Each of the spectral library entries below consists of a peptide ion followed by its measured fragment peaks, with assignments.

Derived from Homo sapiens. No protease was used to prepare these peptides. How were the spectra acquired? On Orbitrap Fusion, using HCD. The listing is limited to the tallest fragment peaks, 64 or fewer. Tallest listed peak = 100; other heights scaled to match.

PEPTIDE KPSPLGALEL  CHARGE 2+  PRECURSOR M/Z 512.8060
84.044 Th / 14 <imm E-H2O>
84.081 Th / 16 <imm K-NH3>
86.096 Th / 100 <imm L/I>
101.071 Th / 3
102.055 Th / 18 <imm E>
110.071 Th / 8
120.081 Th / 4
129.102 Th / 16
132.102 Th / 56 <y1>
136.076 Th / 6
141.102 Th / 7
157.134 Th / 4 <internal AL-CO>
159.113 Th / 3
169.097 Th / 10
173.128 Th / 27
173.485 Th / 5
183.149 Th / 4
185.129 Th / 3 <internal AL>
197.129 Th / 13
201.123 Th / 12
215.139 Th / 3
219.134 Th / 3
225.098 Th / 3
226.155 Th / 10 <b2>
237.135 Th / 3
242.150 Th / 4 <internal LGA>
243.134 Th / 39 <y2-H2O>
261.145 Th / 8 <y2>
268.166 Th / 4 <internal PLG>
300.192 Th / 25
313.187 Th / 4 <b3>
324.167 Th / 3
338.182 Th / 5
339.203 Th / 7 <internal PLGA>
433.261 Th / 3
437.251 Th / 3
447.258 Th / 19 <b9++>
447.735 Th / 3
503.800 Th / 6 <prec-H2O++>
504.772 Th / 5
523.287 Th / 5 <internal PSPLGA>
523.327 Th / 3 <b5>
580.346 Th / 8 <b6>
596.333 Th / 3
597.334 Th / 4
623.388 Th / 3 <a7>
624.326 Th / 3
625.329 Th / 6
636.371 Th / 4
651.382 Th / 39 <b7>
679.378 Th / 3
694.352 Th / 3
695.399 Th / 5
696.402 Th / 15
723.393 Th / 13
724.397 Th / 38
736.471 Th / 5 <a8>
764.466 Th / 47 <b8>
766.410 Th / 9
808.419 Th / 4
825.447 Th / 8
874.417 Th / 3
892.487 Th / 4
893.508 Th / 45 <b9>
Confidence in the match: very strong, 99%

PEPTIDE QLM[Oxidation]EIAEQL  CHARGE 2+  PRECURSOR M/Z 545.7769
84.044 Th / 41 <imm E-H2O>
84.081 Th / 17
86.096 Th / 96 <imm L/I>
101.071 Th / 41 <a1>
102.055 Th / 21 <imm E>
120.081 Th / 17
129.066 Th / 9
129.102 Th / 27
132.102 Th / 58 <y1>
136.076 Th / 8
143.118 Th / 17
169.097 Th / 8
171.113 Th / 9
174.055 Th / 11
185.071 Th / 9
187.144 Th / 100
197.129 Th / 16
200.140 Th / 18
201.087 Th / 11
213.066 Th / 12
215.139 Th / 33
231.171 Th / 15
239.151 Th / 10
240.098 Th / 10
240.134 Th / 15
242.150 Th / 22 <b2>
243.134 Th / 29 <y2-NH3>
260.161 Th / 19 <y2>
277.086 Th / 17
299.172 Th / 10
315.174 Th / 12
347.173 Th / 29
372.159 Th / 18 <b3-NH3>
389.239 Th / 14
390.169 Th / 9 <internal LM[Oxidation]E>
399.260 Th / 9
416.200 Th / 20
417.261 Th / 16
421.725 Th / 12
431.218 Th / 45
466.756 Th / 14
480.229 Th / 14
480.753 Th / 94
501.202 Th / 18 <b4-NH3>
517.298 Th / 9
518.229 Th / 9 <b4>
537.303 Th / 57
614.288 Th / 8 <b5-NH3>
629.339 Th / 9
631.311 Th / 33 <b5>
687.403 Th / 20
692.408 Th / 9
693.338 Th / 78
702.349 Th / 36 <b6>
769.435 Th / 13
831.390 Th / 24 <b7>
859.462 Th / 12
861.427 Th / 49
862.484 Th / 24
877.476 Th / 36
879.493 Th / 11
958.505 Th / 10
959.451 Th / 11 <b8>
960.500 Th / 33
Confidence in the match: very strong, 99%

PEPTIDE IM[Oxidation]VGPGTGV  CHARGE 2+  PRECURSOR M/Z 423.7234
73.084 Th / 4
74.060 Th / 17 <imm T>
84.044 Th / 9
84.080 Th / 7
86.096 Th / 81 <imm L/I>
113.071 Th / 4
118.086 Th / 78 <y1>
120.080 Th / 5
127.086 Th / 7 <internal GP-CO>
129.102 Th / 72
141.065 Th / 4 <internal GT-H2O>
155.081 Th / 13 <internal GP>
155.117 Th / 5
157.097 Th / 10 <y2-H2O>
159.076 Th / 11 <internal GT>
169.133 Th / 6
173.483 Th / 10
175.107 Th / 100 <y2>
177.087 Th / 5
180.102 Th / 54
181.133 Th / 5
187.144 Th / 11
197.128 Th / 5 <b2-CH4SO>
209.092 Th / 5
212.103 Th / 6 <internal GPG>
215.139 Th / 4
219.116 Th / 6 <internal M[Oxidation]V-CO>
238.118 Th / 9 <internal PGT-H2O>
244.100 Th / 9
247.111 Th / 4 <internal M[Oxidation]V>
256.129 Th / 6 <internal PGT>
261.127 Th / 32 <b2>
273.127 Th / 4
276.155 Th / 8 <y3>
295.140 Th / 10
304.133 Th / 7 <internal M[Oxidation]VG>
313.151 Th / 7 <internal GPGT>
313.670 Th / 4
327.668 Th / 35
332.127 Th / 6
342.181 Th / 4 <b3-H2O>
356.178 Th / 32
360.195 Th / 13 <b3>
365.183 Th / 4
382.718 Th / 5
392.705 Th / 25
412.220 Th / 13 <y5-H2O>
414.718 Th / 91 <prec-H2O++>
417.217 Th / 27 <b4>
430.230 Th / 8 <y5>
451.231 Th / 8
469.240 Th / 7 <y6-H2O>
487.250 Th / 7 <y6>
507.293 Th / 5 <b6-CH4SO>
524.283 Th / 4
568.309 Th / 6 <y7-H2O>
571.291 Th / 15 <b6>
608.341 Th / 9 <b7-CH4SO>
644.344 Th / 5 <a7>
647.350 Th / 4
654.327 Th / 25 <b7-H2O>
672.338 Th / 48 <b7>
711.350 Th / 22 <b8-H2O>
729.360 Th / 44 <b8>
Confidence in the match: very strong, 99%